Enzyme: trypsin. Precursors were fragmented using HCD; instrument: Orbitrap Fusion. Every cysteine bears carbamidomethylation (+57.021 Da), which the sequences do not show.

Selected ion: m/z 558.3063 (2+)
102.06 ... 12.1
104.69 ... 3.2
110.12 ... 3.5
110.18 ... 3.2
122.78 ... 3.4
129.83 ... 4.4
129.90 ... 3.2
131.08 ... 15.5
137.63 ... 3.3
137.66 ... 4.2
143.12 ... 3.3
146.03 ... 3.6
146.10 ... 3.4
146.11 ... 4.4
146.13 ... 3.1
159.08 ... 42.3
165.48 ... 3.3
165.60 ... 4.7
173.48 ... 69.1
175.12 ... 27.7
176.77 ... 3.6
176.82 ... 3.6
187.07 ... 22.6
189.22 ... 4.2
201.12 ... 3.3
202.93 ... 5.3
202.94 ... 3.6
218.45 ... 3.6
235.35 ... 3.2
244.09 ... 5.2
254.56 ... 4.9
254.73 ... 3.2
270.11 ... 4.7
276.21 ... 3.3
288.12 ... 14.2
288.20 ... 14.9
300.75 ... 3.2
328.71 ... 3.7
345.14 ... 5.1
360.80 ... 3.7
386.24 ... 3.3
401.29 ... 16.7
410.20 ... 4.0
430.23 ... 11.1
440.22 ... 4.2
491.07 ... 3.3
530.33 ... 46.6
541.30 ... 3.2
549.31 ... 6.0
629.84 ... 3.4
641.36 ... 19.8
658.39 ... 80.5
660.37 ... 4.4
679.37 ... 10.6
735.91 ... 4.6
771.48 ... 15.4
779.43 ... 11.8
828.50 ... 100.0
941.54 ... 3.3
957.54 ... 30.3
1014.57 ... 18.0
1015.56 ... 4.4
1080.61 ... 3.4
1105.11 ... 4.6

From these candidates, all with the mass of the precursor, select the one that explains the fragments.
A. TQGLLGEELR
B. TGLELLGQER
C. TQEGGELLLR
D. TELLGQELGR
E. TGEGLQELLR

TGEGLQELLR, option E.

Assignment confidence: near certain, 99%
Peak assignments:
m/z 828.50: y(7)
m/z 658.39: y(5)
m/z 530.33: y(4)
m/z 159.08: b(2)
m/z 957.54: y(8)
m/z 175.12: y(1)
m/z 187.07: int(GE)
m/z 641.36: y(5)-NH3
m/z 1014.57: y(9)
m/z 401.29: y(3)
m/z 131.08: a(2)
m/z 771.48: y(6)
m/z 288.20: y(2)
m/z 288.12: b(3)
m/z 102.06: imm. E
m/z 549.31: precursor-H2O^2
m/z 244.09: int(GEG)
m/z 345.14: b(4)
m/z 270.11: b(3)-H2O
m/z 440.22: b(5)-H2O
m/z 386.24: y(6)^2